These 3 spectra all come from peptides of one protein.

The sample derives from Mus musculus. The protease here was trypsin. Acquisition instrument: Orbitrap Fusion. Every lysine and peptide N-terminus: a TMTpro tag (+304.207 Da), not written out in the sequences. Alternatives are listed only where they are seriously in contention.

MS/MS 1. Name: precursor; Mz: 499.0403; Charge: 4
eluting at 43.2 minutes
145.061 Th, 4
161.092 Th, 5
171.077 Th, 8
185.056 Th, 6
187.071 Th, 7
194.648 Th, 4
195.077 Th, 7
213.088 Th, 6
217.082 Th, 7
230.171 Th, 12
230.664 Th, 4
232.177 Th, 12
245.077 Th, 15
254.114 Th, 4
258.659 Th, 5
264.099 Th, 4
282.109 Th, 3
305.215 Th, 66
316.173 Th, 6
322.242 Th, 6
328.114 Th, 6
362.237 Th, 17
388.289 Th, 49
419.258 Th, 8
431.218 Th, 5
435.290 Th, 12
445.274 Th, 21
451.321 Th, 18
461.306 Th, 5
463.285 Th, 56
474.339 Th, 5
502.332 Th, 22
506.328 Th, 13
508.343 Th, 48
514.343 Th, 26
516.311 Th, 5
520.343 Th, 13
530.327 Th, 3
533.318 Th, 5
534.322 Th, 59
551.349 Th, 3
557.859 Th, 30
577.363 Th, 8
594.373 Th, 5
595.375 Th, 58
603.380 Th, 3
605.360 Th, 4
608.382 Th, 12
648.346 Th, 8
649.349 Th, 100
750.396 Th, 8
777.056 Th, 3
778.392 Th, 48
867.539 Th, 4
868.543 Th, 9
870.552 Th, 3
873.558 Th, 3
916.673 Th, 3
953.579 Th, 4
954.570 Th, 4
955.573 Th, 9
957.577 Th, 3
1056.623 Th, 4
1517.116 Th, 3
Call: GTADETSKSGK [confident]
Annotation:
451.321	y1
508.343	y2
595.375	y3
514.343	y4²⁺
557.859	y5²⁺
608.382	y6²⁺
362.237	b1
463.285	b2
534.322	b3
649.349	b4
778.392	b5
577.363	y3-H2O
445.274	b2-H2O
516.311	b3-H2O
435.290	a2
506.328	a3
750.396	a5
145.061	internal SG
187.071	internal AD
217.082	internal DE-CO
245.077	internal DE
502.332	internal SK-H2O
520.343	internal SK
305.215	tag ion

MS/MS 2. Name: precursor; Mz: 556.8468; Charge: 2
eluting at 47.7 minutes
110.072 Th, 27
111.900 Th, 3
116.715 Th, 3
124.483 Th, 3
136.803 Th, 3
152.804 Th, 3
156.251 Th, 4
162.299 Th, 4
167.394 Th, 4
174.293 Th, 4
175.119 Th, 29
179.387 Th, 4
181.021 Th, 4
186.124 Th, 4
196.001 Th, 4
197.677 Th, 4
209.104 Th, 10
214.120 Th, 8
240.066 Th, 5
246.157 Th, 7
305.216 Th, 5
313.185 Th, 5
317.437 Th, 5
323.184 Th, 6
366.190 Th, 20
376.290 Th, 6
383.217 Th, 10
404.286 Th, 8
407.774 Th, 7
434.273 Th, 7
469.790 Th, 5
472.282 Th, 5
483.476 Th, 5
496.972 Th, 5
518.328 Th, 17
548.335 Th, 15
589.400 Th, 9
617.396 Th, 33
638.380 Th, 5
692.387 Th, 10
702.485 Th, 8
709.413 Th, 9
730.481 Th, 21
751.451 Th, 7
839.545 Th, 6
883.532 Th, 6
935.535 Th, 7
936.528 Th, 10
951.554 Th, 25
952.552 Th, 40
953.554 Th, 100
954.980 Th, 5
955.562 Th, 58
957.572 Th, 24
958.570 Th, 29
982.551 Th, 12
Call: VNVIHAR [confident]
Annotation:
175.119	y1
246.157	y2
383.217	y3
709.413	y6
404.286	b1
518.328	b2
617.396	b3
730.481	b4
434.273	b5²⁺
469.790	b6²⁺
366.190	y3-NH3
692.387	y6-NH3
376.290	a1
589.400	a3
702.485	a4
548.335	precursor-NH3²⁺
110.072	immonium H
305.216	tag ion

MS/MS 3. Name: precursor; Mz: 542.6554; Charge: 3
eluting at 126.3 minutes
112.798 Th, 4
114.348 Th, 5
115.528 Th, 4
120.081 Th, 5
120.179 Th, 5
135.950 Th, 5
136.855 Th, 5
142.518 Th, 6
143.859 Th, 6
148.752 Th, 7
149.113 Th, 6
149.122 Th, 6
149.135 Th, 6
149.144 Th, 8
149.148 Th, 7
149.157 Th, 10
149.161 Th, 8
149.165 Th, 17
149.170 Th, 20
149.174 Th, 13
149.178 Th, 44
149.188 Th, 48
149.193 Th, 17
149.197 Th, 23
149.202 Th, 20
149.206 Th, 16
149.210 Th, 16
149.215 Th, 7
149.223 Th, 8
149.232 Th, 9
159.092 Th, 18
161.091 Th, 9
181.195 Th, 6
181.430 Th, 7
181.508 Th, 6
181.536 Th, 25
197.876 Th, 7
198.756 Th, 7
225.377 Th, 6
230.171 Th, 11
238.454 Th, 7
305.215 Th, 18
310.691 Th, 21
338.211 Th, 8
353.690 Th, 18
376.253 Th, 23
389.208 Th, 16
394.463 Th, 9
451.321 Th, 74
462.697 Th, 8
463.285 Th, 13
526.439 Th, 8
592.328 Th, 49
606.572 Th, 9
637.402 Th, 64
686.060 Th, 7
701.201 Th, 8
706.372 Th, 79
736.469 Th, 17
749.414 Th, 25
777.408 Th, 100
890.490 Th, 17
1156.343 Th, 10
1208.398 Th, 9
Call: ASENAIVWK [confident]
Annotation:
451.321	y1
637.402	y2
736.469	y3
376.253	b1
463.285	b2
592.328	b3
706.372	b4
777.408	b5
890.490	b6
310.691	y2-NH3²⁺
749.414	a5
159.092	immonium W
305.215	tag ion

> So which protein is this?
AP-2 complex subunit mu (Ap2m1, P84091).

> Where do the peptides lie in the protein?
VNVIHAR (34-40), GTADETSKSGK (228-238), ASENAIVWK (346-354).

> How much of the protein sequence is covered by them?
Of the 435 residues in the protein, the peptides cover 27, or 6%.